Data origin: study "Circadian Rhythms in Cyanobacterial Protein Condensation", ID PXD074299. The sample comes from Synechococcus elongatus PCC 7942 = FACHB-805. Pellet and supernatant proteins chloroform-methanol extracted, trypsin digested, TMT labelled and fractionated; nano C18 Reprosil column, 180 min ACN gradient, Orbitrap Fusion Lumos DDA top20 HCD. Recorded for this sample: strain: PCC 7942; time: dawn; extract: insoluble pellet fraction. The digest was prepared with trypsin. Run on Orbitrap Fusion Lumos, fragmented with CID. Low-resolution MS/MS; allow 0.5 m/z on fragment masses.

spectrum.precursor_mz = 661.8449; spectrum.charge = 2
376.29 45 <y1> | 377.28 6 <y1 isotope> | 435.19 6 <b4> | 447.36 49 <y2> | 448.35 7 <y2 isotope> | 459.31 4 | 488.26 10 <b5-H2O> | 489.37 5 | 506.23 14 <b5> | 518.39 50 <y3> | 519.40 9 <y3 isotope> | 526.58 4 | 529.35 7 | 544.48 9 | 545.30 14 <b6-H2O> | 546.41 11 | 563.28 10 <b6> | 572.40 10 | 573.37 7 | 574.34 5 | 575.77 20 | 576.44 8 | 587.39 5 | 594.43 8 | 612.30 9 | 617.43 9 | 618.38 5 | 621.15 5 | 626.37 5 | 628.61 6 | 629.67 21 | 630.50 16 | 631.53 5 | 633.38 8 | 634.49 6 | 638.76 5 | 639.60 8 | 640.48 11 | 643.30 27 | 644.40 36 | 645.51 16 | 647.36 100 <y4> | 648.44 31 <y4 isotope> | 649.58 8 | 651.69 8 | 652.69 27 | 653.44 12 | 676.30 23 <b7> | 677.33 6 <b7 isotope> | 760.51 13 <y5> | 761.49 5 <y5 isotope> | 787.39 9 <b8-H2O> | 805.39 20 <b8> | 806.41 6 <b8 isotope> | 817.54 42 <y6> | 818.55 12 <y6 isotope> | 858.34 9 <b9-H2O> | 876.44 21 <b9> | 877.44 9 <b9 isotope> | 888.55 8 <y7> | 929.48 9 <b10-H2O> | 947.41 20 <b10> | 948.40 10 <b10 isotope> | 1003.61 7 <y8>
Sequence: TAM(ox)DAGIEAAK(tmt) (99%)
Mods: oxidation on M3 and a TMT 6/10/11-plex tag on K11
Elemental formula: C52[13C]4H96N13[15N]O20S
Monoisotopic mass: 1321.6751 Da
Mass error: +0.1 ppm
Bonds covered: 8 of 10
Taxon: Synechococcus elongatus
Order taken from the database: T1-M3